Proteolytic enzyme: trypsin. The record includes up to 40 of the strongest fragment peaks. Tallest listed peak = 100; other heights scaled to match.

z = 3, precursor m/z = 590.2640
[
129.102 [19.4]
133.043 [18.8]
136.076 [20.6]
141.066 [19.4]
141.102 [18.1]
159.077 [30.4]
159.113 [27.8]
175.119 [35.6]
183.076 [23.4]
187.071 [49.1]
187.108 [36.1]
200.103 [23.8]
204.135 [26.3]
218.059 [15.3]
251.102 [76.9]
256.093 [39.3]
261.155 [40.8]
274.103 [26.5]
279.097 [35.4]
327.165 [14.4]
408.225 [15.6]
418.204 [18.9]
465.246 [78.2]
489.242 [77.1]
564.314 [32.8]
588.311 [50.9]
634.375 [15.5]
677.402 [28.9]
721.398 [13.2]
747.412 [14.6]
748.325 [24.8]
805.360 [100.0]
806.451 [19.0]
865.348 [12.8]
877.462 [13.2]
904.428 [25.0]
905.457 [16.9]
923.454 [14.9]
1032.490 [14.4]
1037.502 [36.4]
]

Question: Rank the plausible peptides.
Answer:
* DYLGC[Carbamidomethyl]GAGAVGC[Carbamidomethyl]VANER	0.99

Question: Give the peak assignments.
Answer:
133.043	Imm-C(cam)
136.076	Imm-Y
175.119	y1
200.103	int(AGA)
251.102	a2
279.097	b2
418.204	y3
489.242	y4
588.311	y5
805.360	y7
865.348	b9
904.428	y8
1032.490	y10

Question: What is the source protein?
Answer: Heme chaperone HemW (EC547_05575, A0AB37UYU3, Helicobacter pylori), residues 252 to 268 (other genes whose proteins hold it: 32).

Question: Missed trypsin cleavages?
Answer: None were missed.

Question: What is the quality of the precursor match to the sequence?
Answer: The calculated value is m/z 590.2629, and the resulting error is +1.9 ppm.